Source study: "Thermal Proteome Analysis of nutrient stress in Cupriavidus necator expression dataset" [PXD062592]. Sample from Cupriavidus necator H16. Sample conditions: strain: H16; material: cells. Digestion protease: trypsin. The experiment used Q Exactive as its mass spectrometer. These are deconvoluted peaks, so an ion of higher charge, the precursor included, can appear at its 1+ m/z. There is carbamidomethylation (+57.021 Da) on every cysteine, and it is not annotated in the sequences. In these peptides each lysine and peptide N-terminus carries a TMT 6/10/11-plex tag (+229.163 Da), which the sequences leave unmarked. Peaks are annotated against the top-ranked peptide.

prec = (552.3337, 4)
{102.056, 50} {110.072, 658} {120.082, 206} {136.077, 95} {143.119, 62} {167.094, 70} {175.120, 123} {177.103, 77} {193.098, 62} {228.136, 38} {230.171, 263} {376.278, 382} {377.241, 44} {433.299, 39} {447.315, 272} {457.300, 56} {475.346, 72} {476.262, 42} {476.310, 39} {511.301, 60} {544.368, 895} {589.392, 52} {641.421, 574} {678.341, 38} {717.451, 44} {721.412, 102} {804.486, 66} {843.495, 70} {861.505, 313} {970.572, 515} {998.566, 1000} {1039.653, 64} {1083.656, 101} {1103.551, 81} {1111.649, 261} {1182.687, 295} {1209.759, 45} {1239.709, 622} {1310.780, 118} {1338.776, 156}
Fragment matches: immonium H at 110.07, immonium F at 120.08, int. IN at 228.14, tag ion at 230.17, y1 at 376.28, b1 at 377.24, y2 at 447.32, b2 at 476.31, y3 at 544.37, b3 at 589.39, y4 at 641.42, b5 at 717.45, b6 at 804.49, b7-H2O at 843.50, b7 at 861.51, a8 at 970.57, b8 at 998.57, a9 at 1083.66, b9 at 1111.65, b10 at 1182.69, b11 at 1239.71, a12 at 1310.78, b12 at 1338.78
Candidate: FVLGASGHIAGVINPPAK (high, 99%)
PTMs: only the fixed ones
Mass error: +0.8 ppm
Intensity explained: 86%
Backbone bonds with an ion: 15 of 17
Protein match: Poly(3-hydroxyalkanoate) polymerase subunit PhaC (phaC, P23608)
Protein's organism: Cupriavidus necator
Order taken from the database: G4-A5, I13-N14